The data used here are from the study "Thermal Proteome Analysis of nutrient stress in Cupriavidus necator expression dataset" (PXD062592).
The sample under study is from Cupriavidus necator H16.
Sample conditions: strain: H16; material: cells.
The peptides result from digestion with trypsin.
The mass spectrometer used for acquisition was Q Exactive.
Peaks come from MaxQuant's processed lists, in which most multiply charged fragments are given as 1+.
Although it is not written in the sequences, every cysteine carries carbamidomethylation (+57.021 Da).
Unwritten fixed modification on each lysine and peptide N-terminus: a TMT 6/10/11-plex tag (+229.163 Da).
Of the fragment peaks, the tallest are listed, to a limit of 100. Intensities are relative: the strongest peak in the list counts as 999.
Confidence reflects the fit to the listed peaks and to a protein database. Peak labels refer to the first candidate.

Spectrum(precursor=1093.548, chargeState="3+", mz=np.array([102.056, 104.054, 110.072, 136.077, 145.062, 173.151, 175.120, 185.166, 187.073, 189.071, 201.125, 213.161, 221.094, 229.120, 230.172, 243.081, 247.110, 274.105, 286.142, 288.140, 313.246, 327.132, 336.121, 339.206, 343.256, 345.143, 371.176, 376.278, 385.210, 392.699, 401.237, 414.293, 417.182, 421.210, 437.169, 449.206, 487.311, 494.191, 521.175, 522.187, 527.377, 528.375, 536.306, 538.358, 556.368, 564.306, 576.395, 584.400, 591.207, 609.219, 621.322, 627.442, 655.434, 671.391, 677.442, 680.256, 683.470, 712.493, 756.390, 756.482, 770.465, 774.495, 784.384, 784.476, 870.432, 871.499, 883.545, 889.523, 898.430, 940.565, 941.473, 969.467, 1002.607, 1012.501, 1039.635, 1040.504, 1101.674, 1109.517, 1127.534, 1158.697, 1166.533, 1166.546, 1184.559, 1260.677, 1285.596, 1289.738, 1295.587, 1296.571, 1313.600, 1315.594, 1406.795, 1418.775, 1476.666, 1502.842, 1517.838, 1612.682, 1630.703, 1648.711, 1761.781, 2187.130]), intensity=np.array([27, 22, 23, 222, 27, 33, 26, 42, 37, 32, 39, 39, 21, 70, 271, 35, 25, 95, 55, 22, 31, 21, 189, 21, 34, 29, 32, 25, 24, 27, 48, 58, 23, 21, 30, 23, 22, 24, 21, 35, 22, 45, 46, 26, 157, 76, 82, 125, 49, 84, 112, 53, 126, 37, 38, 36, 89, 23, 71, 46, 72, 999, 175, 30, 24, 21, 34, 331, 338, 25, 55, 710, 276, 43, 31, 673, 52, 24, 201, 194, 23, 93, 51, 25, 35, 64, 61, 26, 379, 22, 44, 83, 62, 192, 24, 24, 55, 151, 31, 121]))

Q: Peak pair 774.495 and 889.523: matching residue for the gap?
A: The residue matching the gap of 115.028 is aspartate (D), residue mass 115.027.

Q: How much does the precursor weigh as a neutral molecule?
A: Evaluating 3 × (m/z − 1.00728) gives 3277.622 Da.

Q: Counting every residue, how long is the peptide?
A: Its length is 27 residues.

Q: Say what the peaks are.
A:
576.395	y3
677.442	y4
774.495	y5
889.523	y6
1002.607	y7
1101.674	y8
1158.697	y9
1289.738	y10
1418.775	y11
1517.838	y12
401.237	b2
564.306	b3
621.322	b4
784.384	b5
898.430	b6
969.467	b7
1040.504	b8
1127.534	b9
1184.559	b10
1313.600	b11
1476.666	b12
1648.711	b14
102.056	y1-H2O
201.125	y2-H2O
756.482	y5-H2O
1109.517	b9-H2O
1166.546	b10-H2O
1295.587	b11-H2O
1296.571	b11-NH3
1630.703	b14-H2O
536.306	a3
756.390	a5
870.432	a6
941.473	a7
145.062	internal-SG
185.166	internal-LV-CO
187.073	internal-GE
189.071	internal-MG
213.161	internal-LV
221.094	internal-YG
229.120	internal-DL
274.105	internal-SGE
286.142	internal-GDL
288.140	internal-MGV
336.121	internal-YGD
345.143	internal-ASGE
385.210	internal-GDLV
417.182	internal-VEMG
437.169	internal-SGEY
449.206	internal-YGDL
538.358	internal-PTK-H2O
556.368	internal-PTK
655.434	internal-PTKV
671.391	internal-DPTK
104.054	M immonium
136.077	Y immonium
230.172	cleaved tag

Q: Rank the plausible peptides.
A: GNYGYNAASGEYGDLVEMGVLDPTKVT
Chance of being right: 0.99

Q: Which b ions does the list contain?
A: b2, b3, b4, b5, b6, b7, b8, b9, b10, b11, b12 and b14.

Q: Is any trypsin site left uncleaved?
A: The peptide has 1, after K25.

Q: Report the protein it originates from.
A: Chaperonin GroEL (groEL, Q0KDR7), residues 474 to 500.

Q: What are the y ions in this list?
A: y3, y4, y5, y6, y7, y8, y9, y10, y11 and y12.